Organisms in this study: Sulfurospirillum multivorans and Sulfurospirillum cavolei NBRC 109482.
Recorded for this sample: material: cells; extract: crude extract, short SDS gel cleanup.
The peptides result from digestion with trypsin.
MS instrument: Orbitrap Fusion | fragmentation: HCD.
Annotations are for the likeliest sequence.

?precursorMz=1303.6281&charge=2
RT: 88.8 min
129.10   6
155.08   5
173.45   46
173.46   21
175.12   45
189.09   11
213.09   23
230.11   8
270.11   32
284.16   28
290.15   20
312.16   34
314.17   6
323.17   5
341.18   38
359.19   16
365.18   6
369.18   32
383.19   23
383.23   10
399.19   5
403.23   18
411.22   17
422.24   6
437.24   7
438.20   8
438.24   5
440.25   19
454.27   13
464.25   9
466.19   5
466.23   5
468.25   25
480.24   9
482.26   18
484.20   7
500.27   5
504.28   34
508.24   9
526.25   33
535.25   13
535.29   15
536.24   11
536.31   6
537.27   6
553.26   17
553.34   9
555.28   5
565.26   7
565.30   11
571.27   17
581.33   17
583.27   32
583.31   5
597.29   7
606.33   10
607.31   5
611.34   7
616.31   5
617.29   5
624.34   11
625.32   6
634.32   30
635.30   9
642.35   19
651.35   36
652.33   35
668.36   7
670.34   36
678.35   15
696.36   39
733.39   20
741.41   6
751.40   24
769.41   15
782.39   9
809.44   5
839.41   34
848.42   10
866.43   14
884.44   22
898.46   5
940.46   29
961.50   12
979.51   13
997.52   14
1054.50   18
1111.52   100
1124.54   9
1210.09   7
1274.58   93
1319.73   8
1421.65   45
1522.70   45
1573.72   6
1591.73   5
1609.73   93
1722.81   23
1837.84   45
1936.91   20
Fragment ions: 175.12 [y1], 290.15 [y2], 403.23 [y3], 504.28 [y4], 651.35 [y5], 782.39 [y6], 839.41 [y7], 940.46 [y8], 1054.50 [y9], 1111.52 [y10], 1274.58 [y11], 1421.65 [y12], 1522.70 [y13], 1609.73 [y14], 1722.81 [y15], 1837.84 [y16], 1936.91 [y17], 1124.54 [y20++], 189.09 [b2], 359.19 [b4], 571.27 [b6], 670.34 [b7], 769.41 [b8], 884.44 [b9], 997.52 [b10], 634.32 [y5-NH3], 1591.73 [y14-H2O], 284.16 [b3-H2O], 341.18 [b4-H2O], 438.24 [b5-H2O], 553.26 [b6-H2O], 652.33 [b7-H2O], 751.40 [b8-H2O], 866.43 [b9-H2O], 979.51 [b10-H2O], 642.35 [a7], 741.41 [a8], 155.08 [internal GP], 213.09 [internal PD], 270.11 [internal GPD], 312.16 [internal PDV], 314.17 [internal DVV], 369.18 [internal GPDV], 383.19 [internal LGPD], 411.22 [internal PDVV], 526.25 [internal PDVVD]
What it could be: {"STLGPDVVDISTFYGNTGMFTLDR": "99%"}
Monoisotopic mass: 2605.2370 Da
From protein: Citrate synthase (cisY, A0AA86DZI5)
Protein positions: 24-47
Species: Sulfurospirillum multivorans
Measured neutral mass: 2605.242 Da